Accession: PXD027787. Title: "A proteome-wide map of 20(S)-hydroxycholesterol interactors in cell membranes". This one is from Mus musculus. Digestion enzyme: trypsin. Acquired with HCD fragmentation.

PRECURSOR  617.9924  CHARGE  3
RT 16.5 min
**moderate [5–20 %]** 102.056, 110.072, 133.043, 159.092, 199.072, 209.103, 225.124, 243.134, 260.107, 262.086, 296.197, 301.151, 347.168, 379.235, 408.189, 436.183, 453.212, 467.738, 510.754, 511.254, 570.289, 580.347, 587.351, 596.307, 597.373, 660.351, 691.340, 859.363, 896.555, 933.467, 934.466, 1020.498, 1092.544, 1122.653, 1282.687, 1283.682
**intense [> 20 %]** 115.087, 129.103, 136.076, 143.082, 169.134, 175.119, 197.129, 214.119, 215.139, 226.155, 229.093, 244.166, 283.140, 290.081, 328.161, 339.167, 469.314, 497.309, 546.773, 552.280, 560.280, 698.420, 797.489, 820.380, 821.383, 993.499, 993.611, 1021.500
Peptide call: ELNNVC[Carbamidomethyl]EPVVTQPKPK (very high)
Mods: carbamidomethylation on C6
Theoretical neutral mass: 1850.9560 Da
Mass error: -0.4 ppm
Bonds covered: 10 of 15
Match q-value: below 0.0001
Residues whose order the peaks leave open: E1-L2, N3-V5, P13-K14, P15-K16
Assigned peaks:
993.611	y9+
469.314	y4+
226.155	y2-H2O+
797.489	y7+
215.139	a2+
129.103	y1-H2O+
698.420	y6+
244.166	y2+
497.309	y9++
552.280	b5-H2O+
328.161	int NNV
339.167	b3-H2O+
102.056	a1+
896.555	y8+
225.124	b2-H2O+
1283.682	y11+ 13C
580.347	y5-NH3+
133.043	imm C(cam)
243.134	b2+
1282.687	y11+
1122.653	y10+
296.197	int PVV
570.289	b5+
453.212	b4-H2O+
859.363	b7+
597.373	y5+